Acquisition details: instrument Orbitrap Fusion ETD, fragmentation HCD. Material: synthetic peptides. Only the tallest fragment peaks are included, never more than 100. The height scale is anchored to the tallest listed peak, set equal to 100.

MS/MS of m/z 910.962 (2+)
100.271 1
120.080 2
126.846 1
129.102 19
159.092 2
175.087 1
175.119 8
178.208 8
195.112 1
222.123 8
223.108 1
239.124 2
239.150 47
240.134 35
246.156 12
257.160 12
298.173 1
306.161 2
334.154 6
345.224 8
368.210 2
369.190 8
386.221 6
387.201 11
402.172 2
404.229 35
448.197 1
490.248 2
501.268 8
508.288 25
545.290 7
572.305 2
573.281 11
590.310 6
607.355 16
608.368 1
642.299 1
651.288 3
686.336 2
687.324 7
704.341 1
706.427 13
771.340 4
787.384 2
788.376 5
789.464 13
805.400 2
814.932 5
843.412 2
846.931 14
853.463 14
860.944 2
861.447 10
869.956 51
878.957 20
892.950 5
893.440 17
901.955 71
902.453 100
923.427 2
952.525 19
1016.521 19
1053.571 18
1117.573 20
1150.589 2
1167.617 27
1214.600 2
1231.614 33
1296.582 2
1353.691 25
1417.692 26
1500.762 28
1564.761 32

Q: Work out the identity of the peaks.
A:
y1+: 175.119
y2+: 246.156
y3+: 345.224
y4+: 508.288
y5+: 607.355
y6+: 706.427
y7+: 853.463
y8+: 1016.521
y9+: 1117.573
y10+: 1231.614
y11+: 1417.692
y12+: 1564.761
y13++: 846.931
b2+: 257.160
b3+: 404.229
b4+: 590.310
b6+: 805.400
y7-CH4SO+: 789.464
y8-CH4SO+: 952.525
y9-CH4SO+: 1053.571
y10-CH4SO+: 1167.617
y11-CH4SO+: 1353.691
y12-CH4SO+: 1500.762
y13-CH4SO++: 814.932
b2-H2O+: 239.150
b2-NH3+: 240.134
b3-H2O+: 386.221
b3-NH3+: 387.201
b4-NH3+: 573.281
b5-H2O+: 686.336
b5-NH3+: 687.324
b6-H2O+: 787.384
precursor-CH4SO++: 878.957
precursor-H2O++: 901.955
precursor-NH3++: 902.453
int. FW-CO: 306.161
int. FW: 334.154
int. WNT: 402.172
int. FWN: 448.197
Imm-F: 120.080
Imm-W: 159.092
y5+ 13C: 608.368

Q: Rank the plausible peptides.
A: QKFWNTYM(+15.99)VVYVAR, near certain, 99%

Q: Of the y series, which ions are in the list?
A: y1, y2, y3, y4, y5, y6, y7, y8, y9, y10, y11, y12 and y13.